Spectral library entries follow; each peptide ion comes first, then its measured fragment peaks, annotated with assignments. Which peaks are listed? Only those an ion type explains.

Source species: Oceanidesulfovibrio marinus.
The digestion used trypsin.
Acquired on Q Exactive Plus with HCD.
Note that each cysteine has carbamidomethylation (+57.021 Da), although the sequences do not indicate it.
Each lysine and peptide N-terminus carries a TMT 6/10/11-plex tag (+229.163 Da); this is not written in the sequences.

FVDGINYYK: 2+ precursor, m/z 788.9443
(120.081 6) imm F
(136.076 17) imm Y
(230.170 100) whole tag
(349.243 15) a1
(376.275 55) y1
(377.238 45) b1
(448.312 7) a2
(476.307 17) b2
(539.338 19) y2
(591.333 71) b3
(648.354 10) b4
(702.409 10) y3
(733.442 8) a5
(761.440 15) b5
(779.935 11) precursor-H2O++
(780.431 13) precursor-NH3++
(816.446 18) y4
(875.482 9) b6
(986.551 40) y6
(1038.541 7) b7
(1101.577 14) y7
(1200.644 14) y8
Confidence: very strong

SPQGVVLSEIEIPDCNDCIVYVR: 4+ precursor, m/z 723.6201
(101.071 24) imm Q
(136.076 17) imm Y
(175.119 33) y1
(230.170 15) whole tag
(274.187 16) y2
(437.250 46) y3
(536.317 52) y4
(599.335 49) b4
(649.402 16) y5
(698.402 83) b5
(705.809 36) y11++
(769.475 100) a6
(797.471 64) b6
(809.427 21) y6
(910.555 18) b7
(1410.612 35) y11
Confidence: very strong

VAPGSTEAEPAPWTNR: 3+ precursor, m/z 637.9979
(102.055 37) imm E
(141.102 16) internal-AP-CO
(155.081 3) internal-PG
(169.097 20) internal-AP
(173.092 4) internal-EA-CO
(175.119 43) y1
(183.076 4) internal-EA-H2O
(201.087 20) internal-EA
(213.087 11) internal-TE-H2O
(230.170 15) whole tag
(231.097 9) internal-TE
(256.145 4) internal-PW-CO
(284.139 4) internal-PW
(289.162 4) y2
(301.243 8) a1
(329.238 22) b1
(337.174 43) y5++
(390.209 9) y3
(400.275 45) b2
(421.219 9) y7++
(554.349 19) b4
(576.289 9) y4
(613.386 3) a5
(623.372 11) b5-H2O
(641.382 23) b5
(656.316 5) y5-NH3
(673.342 44) y5
(724.419 21) b6-H2O
(742.429 18) b6
(744.377 8) y6
(824.404 5) y7-NH3
(841.432 100) y7
(871.472 22) b7
(942.510 10) b8
(970.473 8) y8
(1041.510 7) y9
(1071.555 12) b9
Confidence: very strong